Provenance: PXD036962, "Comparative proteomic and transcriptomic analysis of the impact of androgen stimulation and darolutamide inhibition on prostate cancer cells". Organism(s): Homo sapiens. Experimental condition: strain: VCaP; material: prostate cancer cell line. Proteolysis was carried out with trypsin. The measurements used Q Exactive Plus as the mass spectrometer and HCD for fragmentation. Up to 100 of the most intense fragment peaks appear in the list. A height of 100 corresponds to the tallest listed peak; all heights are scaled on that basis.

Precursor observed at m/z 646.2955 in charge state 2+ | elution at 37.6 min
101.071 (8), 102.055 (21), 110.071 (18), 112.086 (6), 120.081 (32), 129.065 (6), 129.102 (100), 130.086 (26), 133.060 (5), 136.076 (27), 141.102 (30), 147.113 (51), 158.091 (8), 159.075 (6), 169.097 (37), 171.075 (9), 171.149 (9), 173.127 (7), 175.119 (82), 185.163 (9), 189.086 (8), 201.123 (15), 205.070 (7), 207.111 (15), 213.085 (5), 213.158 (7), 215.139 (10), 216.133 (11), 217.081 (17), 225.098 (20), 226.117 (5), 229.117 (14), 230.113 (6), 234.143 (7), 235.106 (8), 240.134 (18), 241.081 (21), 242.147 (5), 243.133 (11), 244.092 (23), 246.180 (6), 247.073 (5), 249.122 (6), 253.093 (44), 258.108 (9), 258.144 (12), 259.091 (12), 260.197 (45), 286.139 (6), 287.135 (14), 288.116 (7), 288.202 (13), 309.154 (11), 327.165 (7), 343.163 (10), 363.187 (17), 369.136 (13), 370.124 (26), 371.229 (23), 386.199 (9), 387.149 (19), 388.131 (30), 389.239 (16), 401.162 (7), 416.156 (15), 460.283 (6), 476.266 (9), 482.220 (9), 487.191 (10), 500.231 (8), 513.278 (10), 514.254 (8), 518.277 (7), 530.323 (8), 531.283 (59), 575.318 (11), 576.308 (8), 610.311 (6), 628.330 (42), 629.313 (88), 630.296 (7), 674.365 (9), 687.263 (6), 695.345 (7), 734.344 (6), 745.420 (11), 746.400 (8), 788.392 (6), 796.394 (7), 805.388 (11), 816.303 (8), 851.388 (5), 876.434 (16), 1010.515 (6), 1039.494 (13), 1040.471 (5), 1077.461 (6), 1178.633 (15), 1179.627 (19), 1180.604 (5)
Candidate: [Formyl]-SHYAAEEISEK
Estimated probability: 75%
Could also be: S[Formyl]HYAAEEISEK, 5%; something unlisted, 20%
Protein match: Spectrin beta chain, non-erythrocytic 2 (SPTBN2, O15020)
Location: 1977-1987
Precursor neutral mass: 1290.576 Da
Annotated peaks (first sequence):
ion	m/z
y(1)	147.113
y(3)	363.187
y(4)	476.266
y(6)	734.344
y(7)	805.388
y(8)	876.434
y(9)	1039.494
b(2)	253.093
b(3)	416.156
b(4)	487.191
b(6)	687.263
b(7)	816.303
y(1)-H2O	129.102
y(1)-NH3	130.086
y(2)-H2O	258.144
a(2)	225.098
imm. E	102.055
imm. H	110.071
imm. Y	136.076